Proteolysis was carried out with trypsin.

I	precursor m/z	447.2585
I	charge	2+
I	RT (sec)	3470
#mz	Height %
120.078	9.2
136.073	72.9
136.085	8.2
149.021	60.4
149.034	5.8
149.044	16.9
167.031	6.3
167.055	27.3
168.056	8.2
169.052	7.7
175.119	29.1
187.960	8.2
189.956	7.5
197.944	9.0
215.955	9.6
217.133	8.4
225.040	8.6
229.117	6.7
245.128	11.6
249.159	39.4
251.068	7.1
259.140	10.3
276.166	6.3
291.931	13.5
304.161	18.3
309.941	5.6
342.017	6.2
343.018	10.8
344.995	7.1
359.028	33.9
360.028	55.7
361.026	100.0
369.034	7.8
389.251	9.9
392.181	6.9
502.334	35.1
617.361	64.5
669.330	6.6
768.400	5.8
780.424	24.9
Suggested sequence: LYDLLTR
Est. probability: 0.99
PTMs: none
Formula: C41H68N10O12
Theoretical neutral mass: 892.5018 Da
Precursor error: +0.7 ppm
Bond coverage: 6 of 6
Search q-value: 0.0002
Source protein: Cullin-5 (PTSG_08035, F2UHT5)
Position in protein: 403-409
Measured neutral mass: 892.502 Da
Order taken from the database: none
Peak annotations: 175.12 = y1 +R; 276.17 = y2 +T; 389.25 = y3 +L; 502.33 = y4 +L; 617.36 = y5 +D; 780.42 = y6 +Y; 392.18 = b3 +LYD; 249.16 = a2; 136.07 = imm(Y)